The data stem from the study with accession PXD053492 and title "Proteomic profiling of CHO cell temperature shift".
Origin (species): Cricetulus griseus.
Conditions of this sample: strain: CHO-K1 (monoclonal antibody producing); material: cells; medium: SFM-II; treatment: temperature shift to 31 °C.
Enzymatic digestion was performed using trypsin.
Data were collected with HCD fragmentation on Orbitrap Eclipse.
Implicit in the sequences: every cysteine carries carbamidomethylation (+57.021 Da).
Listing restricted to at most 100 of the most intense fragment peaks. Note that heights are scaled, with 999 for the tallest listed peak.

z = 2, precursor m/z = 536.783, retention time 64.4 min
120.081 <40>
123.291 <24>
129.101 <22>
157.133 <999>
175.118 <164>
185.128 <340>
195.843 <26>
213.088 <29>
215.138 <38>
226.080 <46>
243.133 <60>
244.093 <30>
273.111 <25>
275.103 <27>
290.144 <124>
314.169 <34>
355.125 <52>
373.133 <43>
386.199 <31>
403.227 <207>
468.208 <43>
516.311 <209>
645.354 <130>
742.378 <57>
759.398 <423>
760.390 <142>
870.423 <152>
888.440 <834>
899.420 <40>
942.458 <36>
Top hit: AIENELLDR
ID confidence: very high, 99%
Alternative assignments: none in contention
Mods: none
Molecular formula: C45H77N13O17
Theoretical neutral mass: 1071.5560 Da
Intensity explained: 88%
Species: Cricetulus griseus
Stretches of unproven order: A1-I2
Fragment assignments: 157.13: a2, 175.12: y1, 185.13: b2, 215.14: internal IE-CO, 226.08: internal EN-H2O, 243.13: internal IE, 244.09: internal EN, 290.14: y2, 314.17: b3, 355.13: internal ENE-H2O, 373.13: internal ENE, 386.20: y3-NH3, 403.23: y3, 516.31: y4, 645.35: y5, 759.40: y6, 870.42: y7-H2O, 888.44: y7